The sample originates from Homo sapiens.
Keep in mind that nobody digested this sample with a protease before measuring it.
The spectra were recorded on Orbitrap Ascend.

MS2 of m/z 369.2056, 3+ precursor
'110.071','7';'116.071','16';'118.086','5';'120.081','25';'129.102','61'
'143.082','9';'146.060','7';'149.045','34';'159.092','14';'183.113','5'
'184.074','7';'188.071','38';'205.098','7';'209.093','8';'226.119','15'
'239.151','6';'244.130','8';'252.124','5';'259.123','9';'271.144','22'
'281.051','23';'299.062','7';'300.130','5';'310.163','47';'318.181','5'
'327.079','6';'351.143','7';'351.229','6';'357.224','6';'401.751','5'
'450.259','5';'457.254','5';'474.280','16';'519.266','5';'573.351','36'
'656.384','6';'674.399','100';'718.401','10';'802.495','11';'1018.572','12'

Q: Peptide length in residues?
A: Peptide length = 9 residues.

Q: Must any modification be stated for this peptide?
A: Negative.

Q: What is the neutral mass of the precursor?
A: 1104.595 Da; that is (m/z − 1.00728) times 3.

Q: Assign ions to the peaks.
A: imm W at 159.092, y1 at 205.098, y2 at 318.181, int TVR at 357.224, y6^2 at 401.751, y7-18^2 at 450.259, y3-17 at 457.254, y3 at 474.280, y4 at 573.351, y5-18 at 656.384, y5 at 674.399, y6 at 802.495, y8 at 1018.572

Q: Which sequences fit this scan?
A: STDKTVRLW
Assignment confidence: high, 99%
Not ruled out: none

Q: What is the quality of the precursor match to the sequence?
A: Computed m/z 369.2049, giving +2.0 ppm error.

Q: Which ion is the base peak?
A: Identity of m/z 674.399: y5 - the last 5 residues (TVRLW), charge 1+.